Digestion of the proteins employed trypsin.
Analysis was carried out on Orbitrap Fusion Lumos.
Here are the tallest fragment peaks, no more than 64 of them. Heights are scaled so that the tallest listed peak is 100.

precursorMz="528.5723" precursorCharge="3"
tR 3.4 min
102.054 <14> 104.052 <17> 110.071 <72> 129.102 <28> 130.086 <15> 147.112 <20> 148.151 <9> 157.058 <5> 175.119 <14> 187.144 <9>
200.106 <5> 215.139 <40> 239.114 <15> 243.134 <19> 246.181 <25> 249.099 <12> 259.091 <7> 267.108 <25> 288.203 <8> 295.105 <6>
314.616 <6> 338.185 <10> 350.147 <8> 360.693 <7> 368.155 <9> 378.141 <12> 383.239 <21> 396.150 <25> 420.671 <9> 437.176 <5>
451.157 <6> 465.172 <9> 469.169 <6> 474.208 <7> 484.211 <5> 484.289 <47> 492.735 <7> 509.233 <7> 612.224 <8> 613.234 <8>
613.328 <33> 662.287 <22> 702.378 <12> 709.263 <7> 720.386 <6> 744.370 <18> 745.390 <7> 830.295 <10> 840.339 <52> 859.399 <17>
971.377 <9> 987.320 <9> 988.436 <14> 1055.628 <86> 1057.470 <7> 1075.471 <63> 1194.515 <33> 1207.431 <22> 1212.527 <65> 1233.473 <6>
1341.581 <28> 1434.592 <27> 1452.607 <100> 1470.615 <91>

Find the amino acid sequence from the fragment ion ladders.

From precursor m/z 528.5723 and charge 3+, the neutral mass comes to 1582.695 Da.

y ions: C-terminus first, starting mass water plus a proton (19.018):
y1 147.112: +128.094 = K
y2 246.181: +99.069 = V
y3 383.239: +137.058 = H
y4 484.289: +101.050 = T
y5 613.328: +129.039 = E
y6 744.370: +131.042 = M
y7 859.399: +115.029 = D
y8 988.436: +129.037 = E
y9 1075.471: +87.035 = S
y10 1212.527: +137.056 = H
y11 1341.581: +129.054 = E
y12 1470.615: +129.034 = E
Last y ion to whole peptide (MH+): 113.09 = L/I

Reading the b ions from the N-terminus, with a proton (1.007) as the start:
b2 243.134: +242.127 = perhaps E + L/I, or K + N (order unknown)
b4 509.233: +266.099 = perhaps E + H (order unknown)
b ion 840.339: +331.106 = a gap (residues unknown)
b ion 971.377: +131.038 = M

The peptide assignment is IEEHSEDMETHVK, for which the calculated mass is 1582.693 Da. The mass differences alone cannot distinguish L from I.

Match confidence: near certain
Ions assigned:
* 102.05 = imm. E
* 104.05 = imm. M
* 110.07 = imm. H
* 129.10 = y1-H2O
* 130.09 = y1-NH3
* 147.11 = y1
* 215.14 = a2
* 239.11 = TH internal
* 243.13 = b2
* 246.18 = y2
* 249.10 = EH-H2O internal
* 259.09 = EE internal
* 267.11 = EH internal
* 350.15 = ETH-H2O internal
* 368.16 = ETH internal
* 378.14 = EEH-H2O internal
* 383.24 = y3
* 396.15 = EEH internal
* 420.67 = b7^2
* 469.17 = HSED internal
* 484.29 = y4
* 509.23 = b4
* 613.33 = y5
* 662.29 = y11-H2O^2
* 744.37 = y6
* 840.34 = b7
* 859.40 = y7
* 971.38 = b8
* 988.44 = y8
* 1057.47 = y9-H2O
* 1075.47 = y9
* 1194.52 = y10-H2O
* 1212.53 = y10
* 1341.58 = y11
* 1452.61 = y12-H2O
* 1470.62 = y12